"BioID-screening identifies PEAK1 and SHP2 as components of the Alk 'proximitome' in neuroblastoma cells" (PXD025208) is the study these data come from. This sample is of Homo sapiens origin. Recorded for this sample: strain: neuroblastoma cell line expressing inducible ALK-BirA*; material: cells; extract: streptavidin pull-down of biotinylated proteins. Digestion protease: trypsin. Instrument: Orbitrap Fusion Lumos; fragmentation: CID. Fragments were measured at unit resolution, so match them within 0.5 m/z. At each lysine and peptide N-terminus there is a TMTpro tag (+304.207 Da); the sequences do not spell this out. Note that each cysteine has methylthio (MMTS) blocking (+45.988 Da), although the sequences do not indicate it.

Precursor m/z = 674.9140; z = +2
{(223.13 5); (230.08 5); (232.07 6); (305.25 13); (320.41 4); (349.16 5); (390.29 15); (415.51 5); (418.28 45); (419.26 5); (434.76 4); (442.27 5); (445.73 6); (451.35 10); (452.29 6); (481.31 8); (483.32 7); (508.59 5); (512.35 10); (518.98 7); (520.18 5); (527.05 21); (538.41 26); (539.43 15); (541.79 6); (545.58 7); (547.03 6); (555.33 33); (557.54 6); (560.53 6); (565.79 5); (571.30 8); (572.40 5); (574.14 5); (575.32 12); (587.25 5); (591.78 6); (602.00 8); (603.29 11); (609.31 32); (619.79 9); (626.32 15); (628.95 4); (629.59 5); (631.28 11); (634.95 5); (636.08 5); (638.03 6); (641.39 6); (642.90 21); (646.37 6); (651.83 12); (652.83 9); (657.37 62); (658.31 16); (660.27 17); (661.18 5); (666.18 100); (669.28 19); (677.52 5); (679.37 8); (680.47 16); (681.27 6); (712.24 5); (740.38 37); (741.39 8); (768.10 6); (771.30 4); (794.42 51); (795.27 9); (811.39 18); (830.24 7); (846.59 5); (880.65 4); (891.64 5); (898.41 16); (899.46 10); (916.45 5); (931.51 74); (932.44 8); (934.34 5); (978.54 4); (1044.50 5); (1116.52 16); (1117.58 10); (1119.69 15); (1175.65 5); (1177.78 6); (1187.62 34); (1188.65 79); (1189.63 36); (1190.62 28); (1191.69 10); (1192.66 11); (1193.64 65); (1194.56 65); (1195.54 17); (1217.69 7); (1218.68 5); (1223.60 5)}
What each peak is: y1 (451.35), y2 (538.41), y3 (609.31), y4 (680.47), y5 (794.42), y6 (931.51), b1 (418.28), b2 (555.33), b3 (669.28), b4 (740.38), b5 (811.39), b6 (898.41), a1 (390.29), a3 (641.39), p-H2O(2+) (666.18), b1 13C (419.26), b4 13C (741.39), y5 13C (795.27), b6 13C (899.46), y6 13C (932.44)
Sequence: LHNAASK, 99%
Monoisotopic mass: 1347.8120 Da; Precursor error: +1.1 ppm; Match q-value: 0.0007; Protein: Kinase D-interacting substrate of 220 kDa (KIDINS220, Q9ULH0); Location: 726-732; Precursor neutral mass: 1347.813 Da